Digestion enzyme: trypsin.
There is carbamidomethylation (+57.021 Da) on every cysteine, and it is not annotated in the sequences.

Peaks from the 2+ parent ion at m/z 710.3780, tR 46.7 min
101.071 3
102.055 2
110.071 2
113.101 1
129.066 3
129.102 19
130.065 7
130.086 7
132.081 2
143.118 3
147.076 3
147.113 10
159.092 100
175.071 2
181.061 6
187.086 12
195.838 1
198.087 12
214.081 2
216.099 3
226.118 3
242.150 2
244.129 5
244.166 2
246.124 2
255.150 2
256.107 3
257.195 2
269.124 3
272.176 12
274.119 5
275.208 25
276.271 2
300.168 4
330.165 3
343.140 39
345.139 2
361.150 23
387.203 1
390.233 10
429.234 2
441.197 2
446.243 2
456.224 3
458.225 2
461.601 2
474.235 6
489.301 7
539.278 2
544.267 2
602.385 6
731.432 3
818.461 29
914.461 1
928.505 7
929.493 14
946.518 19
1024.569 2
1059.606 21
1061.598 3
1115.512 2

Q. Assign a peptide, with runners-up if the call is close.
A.
1) SSWLQSELVDKK (prob. 0.99)

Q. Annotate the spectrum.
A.
| m/z | ion |
|---|---|
| 159.09 | W immonium |
| 343.14 | b3-H2O |
| 818.46 | y7 |
| 275.21 | y2 |
| 361.15 | b3 |
| 1059.61 | y9 |
| 946.52 | y8 |
| 129.10 | y1-H2O |
| 929.49 | y8-NH3 |
| 198.09 | internal QS-H2O |
| 272.18 | internal WL-CO |
| 147.11 | y1 |
| 390.23 | y3 |
| 130.09 | y1-NH3 |
| 928.51 | y8-H2O |
| 489.30 | y4 |
| 602.39 | y5 |
| 474.24 | b4 |
| 274.12 | internal SW |
| 244.13 | internal DK |
| 300.17 | internal WL |
| 147.08 | a2 |
| 330.17 | internal SEL |
| 731.43 | y6 |
| 101.07 | Q immonium |
| 216.10 | internal QS |
| 456.22 | b4-H2O |
| 256.11 | internal SW-H2O |
| 345.14 | internal QSE |
| 458.23 | internal LQSE |
| 175.07 | b2 |
| 102.06 | E immonium |
| 446.24 | a4 |
| 429.23 | internal SELV |
| 242.15 | internal LQ |
| 246.12 | internal SW-CO |
| 257.20 | y2-H2O |
| 387.20 | internal SWL |

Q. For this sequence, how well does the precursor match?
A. The deviation from the calculated m/z of 710.3775 is +0.6 ppm.

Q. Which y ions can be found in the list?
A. y1, y2, y3, y4, y5, y6, y7, y8 and y9.

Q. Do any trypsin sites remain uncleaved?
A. The count is 1, after K11.

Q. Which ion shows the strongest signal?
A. m/z 159.092 is labelled W immonium, which refers to the immonium ion of tryptophan.